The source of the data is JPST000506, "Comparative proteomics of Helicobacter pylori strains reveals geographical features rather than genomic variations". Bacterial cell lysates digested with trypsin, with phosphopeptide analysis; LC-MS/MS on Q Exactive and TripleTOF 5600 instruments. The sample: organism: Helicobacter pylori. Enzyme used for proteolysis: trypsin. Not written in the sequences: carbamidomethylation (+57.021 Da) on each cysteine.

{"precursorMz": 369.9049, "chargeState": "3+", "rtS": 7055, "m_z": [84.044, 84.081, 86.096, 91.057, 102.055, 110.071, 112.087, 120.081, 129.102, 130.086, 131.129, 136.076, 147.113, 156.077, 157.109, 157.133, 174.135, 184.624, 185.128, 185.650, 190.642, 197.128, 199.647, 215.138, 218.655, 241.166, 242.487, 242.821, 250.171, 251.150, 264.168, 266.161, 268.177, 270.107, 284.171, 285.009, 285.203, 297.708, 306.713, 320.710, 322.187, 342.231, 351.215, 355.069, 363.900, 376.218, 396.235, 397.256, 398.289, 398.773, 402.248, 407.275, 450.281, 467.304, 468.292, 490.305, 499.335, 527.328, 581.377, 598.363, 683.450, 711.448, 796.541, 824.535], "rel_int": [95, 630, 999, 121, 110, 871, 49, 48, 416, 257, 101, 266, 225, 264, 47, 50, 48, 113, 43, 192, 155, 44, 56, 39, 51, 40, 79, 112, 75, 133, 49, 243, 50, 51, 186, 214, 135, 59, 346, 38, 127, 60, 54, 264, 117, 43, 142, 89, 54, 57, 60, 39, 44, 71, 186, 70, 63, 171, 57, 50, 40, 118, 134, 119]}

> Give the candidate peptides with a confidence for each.
RKLELALHK, probability 0.99

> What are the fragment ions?
L/I immonium: 86.096
H immonium: 110.071
K-NH3 immonium: 84.081
y1-H2O: 129.102
y1-NH3: 130.086
y2-H2O: 266.161
y1: 147.113
y2: 284.171
y4: 468.292
b4: 527.328
b3-H2O++: 190.642
b2: 285.203
a7: 796.541
int. LH: 251.150
int. ALH: 322.187
b7: 824.535
b6: 711.448
parent-H2O+++: 363.900
E immonium: 102.055
E-H2O immonium: 84.044
y3: 397.256
a4: 499.335
y5: 581.377
b3++: 199.647
b3: 398.289
b2-NH3: 268.177
int. LA-CO: 157.133
b4++: 264.168
R-NH3 immonium: 112.087
y4-H2O: 450.281
int. LA: 185.128
b5++: 320.710

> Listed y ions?
y1, y2, y3, y4 and y5.

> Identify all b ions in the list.
b2, b3, b4, b5, b6 and b7.

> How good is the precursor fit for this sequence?
Computed m/z 369.9047, giving +0.4 ppm error.

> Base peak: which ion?
The ion L/I immonium gives the peak at m/z 86.096; it corresponds to the immonium ion of leucine or isoleucine.